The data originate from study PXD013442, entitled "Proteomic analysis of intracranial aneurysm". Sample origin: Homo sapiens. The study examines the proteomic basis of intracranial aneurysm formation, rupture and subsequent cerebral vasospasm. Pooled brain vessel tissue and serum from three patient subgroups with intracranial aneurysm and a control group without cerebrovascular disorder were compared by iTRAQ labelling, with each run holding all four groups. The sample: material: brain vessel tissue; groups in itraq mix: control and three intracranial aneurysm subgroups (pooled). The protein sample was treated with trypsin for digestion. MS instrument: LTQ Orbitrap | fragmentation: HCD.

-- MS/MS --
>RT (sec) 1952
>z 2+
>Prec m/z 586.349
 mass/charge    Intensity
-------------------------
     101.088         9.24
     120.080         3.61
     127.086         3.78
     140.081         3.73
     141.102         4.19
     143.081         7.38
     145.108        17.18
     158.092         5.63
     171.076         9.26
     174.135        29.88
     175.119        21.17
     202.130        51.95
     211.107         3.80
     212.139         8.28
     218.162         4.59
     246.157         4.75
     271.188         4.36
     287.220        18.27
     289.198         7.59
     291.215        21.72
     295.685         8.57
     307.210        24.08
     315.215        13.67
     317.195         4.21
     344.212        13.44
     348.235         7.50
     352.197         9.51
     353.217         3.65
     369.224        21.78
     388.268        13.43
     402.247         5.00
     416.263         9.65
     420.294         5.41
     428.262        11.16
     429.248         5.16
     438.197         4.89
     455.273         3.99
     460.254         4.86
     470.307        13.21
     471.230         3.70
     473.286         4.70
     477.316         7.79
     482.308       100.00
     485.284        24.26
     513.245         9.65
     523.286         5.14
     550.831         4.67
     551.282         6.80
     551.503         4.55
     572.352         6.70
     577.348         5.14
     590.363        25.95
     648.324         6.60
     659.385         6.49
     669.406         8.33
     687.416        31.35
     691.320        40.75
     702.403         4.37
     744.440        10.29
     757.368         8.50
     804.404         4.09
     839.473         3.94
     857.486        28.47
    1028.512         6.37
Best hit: [iTRAQ4plex]-GLP[Oxidation]GPLGEK[iTRAQ4plex] [low] / [iTRAQ4plex]-GLP[Oxidation]GLPGEK[iTRAQ4plex] [very low]
The peaks leave doubt about the order of one residue pair.
Observed mass: 1170.683 Da
Peak identities under the best match: {"int(P[Oxidation]G-CO)": 143.081, "tag ion": 145.108, "int(P[Oxidation]G)": 171.076, "a1": 174.135, "b1": 202.130, "a2": 287.220, "y1": 291.215, "y4 2+": 295.685, "b2": 315.215, "y5 2+": 344.212, "y2-H2O": 402.247, "b3": 428.262, "y7 2+": 429.248, "y3-NH3": 460.254, "b4": 485.284, "y4-H2O": 572.352, "precursor-H2O 2+": 577.348, "y4": 590.363, "y5-H2O": 669.406, "y5": 687.416, "y6": 744.440, "y7-H2O": 839.473, "y7": 857.486}